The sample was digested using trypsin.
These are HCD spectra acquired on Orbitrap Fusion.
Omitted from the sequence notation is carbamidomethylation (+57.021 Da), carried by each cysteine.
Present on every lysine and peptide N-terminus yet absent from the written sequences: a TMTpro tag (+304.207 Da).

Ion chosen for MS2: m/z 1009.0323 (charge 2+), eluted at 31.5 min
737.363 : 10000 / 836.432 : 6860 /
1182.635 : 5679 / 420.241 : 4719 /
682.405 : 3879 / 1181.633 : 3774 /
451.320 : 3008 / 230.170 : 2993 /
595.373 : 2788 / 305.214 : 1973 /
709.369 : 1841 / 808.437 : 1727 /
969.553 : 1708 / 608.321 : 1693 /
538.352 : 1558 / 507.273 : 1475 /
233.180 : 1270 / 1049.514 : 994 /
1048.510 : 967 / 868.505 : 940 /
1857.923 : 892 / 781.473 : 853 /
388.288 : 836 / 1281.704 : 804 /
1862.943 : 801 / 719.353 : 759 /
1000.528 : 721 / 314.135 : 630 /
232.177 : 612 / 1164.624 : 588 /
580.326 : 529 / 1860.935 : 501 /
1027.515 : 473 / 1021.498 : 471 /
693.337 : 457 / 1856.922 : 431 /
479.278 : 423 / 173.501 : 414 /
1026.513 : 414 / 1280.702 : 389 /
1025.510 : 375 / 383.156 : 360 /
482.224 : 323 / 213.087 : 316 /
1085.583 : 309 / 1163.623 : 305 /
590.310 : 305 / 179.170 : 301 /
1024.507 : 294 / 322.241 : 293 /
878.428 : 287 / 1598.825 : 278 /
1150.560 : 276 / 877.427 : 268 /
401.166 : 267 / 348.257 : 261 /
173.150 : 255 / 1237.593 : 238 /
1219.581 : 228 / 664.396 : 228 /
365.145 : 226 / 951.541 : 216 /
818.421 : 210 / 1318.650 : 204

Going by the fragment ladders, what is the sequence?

Given a precursor m/z of 1009.0323 and a charge of 2+, the neutral mass equals 2016.050 Da.

y ladder from the C-terminus, baseline water + proton = 19.018:
y1 451.320: +432.302 = K(+304.21)
y2 538.352: +87.032 = S
y3 595.373: +57.021 = G
y4 682.405: +87.032 = S
y5 781.473: +99.068 = V
y6 868.505: +87.032 = S
y7 969.553: +101.048 = T
y9 1181.633: +212.080 = a gap that could be D + P
y10 1280.702: +99.069 = V
From the last y ion to the whole peptide (MH+): 736.36 = a gap, left open

b series, reading in from the N-terminus, initial value a proton (1.007):
b1 420.241: +419.234 = D with the terminal +304.21
b2 507.273: +87.032 = S
b3 608.321: +101.048 = T
b4 737.363: +129.042 = E
b5 836.432: +99.069 = V
b7 1048.510: +212.078 = a gap that could be D + P

What the steps support is DSTEV<gap 212.078>TSVSGSK; they leave the rest open.

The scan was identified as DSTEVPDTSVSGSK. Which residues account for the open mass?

PD accounts for the 212.078 gap (calc. 212.080).
The peptide's calculated mass is 2016.051 Da.

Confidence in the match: 0.99
Peak assignments: y1 at 451.32, y2 at 538.35, y3 at 595.37, y4 at 682.41, y5 at 781.47, y6 at 868.51, y7 at 969.55, y9 at 1181.63, y10 at 1280.70, b1 at 420.24, b2 at 507.27, b3 at 608.32, b4 at 737.36, b5 at 836.43, b7 at 1048.51, y4-18 at 664.40, y7-18 at 951.54, y9-18 at 1163.62, b3-18 at 590.31, b4-18 at 719.35, b5-18 at 818.42, a2 at 479.28, a3 at 580.33, a4 at 709.37, a5 at 808.44, p-17^2+ at 1000.53, int PD at 213.09, int PDT at 314.14, int PDTS at 401.17, whole tag at 305.21, b7 13C at 1049.51